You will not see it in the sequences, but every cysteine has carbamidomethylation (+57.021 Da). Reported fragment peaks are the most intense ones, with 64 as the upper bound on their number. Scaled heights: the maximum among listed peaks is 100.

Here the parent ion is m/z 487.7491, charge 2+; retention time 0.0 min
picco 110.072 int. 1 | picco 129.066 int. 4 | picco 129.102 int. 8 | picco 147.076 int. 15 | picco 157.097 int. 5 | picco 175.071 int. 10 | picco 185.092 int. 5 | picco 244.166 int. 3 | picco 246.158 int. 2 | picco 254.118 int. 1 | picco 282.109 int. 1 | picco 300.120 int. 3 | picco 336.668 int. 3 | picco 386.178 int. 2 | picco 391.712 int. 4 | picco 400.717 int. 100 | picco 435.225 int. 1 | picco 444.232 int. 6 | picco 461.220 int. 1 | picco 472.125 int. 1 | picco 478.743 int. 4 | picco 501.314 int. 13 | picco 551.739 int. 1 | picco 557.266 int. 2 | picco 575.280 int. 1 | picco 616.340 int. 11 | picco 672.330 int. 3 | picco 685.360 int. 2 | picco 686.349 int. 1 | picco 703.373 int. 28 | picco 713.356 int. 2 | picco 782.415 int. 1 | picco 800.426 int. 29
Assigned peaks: y1-H2O = 129.10, a2 = 147.08, int. SP-CO = 157.10, b2 = 175.07, int. SP = 185.09, y2 = 244.17, int. PSD-H2O = 282.11, int. PSD = 300.12, y7-H2O 2+ = 391.71, y7 2+ = 400.72, y8-H2O 2+ = 435.23, y8 2+ = 444.23, prec-H2O 2+ = 478.74, y4 = 501.31, int. PSDTR = 557.27, y5 = 616.34, y6-H2O = 685.36, y6-NH3 = 686.35, y6 = 703.37, y7-H2O = 782.42, y7 = 800.43
Proposed peptide: SSPSDTRPK (confidence 0.99)
Chemical formula: C39H67N13O16; Calculated monoisotopic mass: 973.4829 Da; Error: +0.8 ppm; Matched intensity: 92%; Cleavages seen: 6 of 8; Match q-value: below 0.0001; Order not shown by the fragments: T6-R7, P8-K9

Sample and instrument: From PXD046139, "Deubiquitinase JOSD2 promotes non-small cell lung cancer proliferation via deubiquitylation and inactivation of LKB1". Species of origin: Homo sapiens. Conditions of this sample: material: cell lysate affinity pull-down. Cleaved with trypsin. The measurements used Q Exactive Plus as the mass spectrometer and HCD for fragmentation.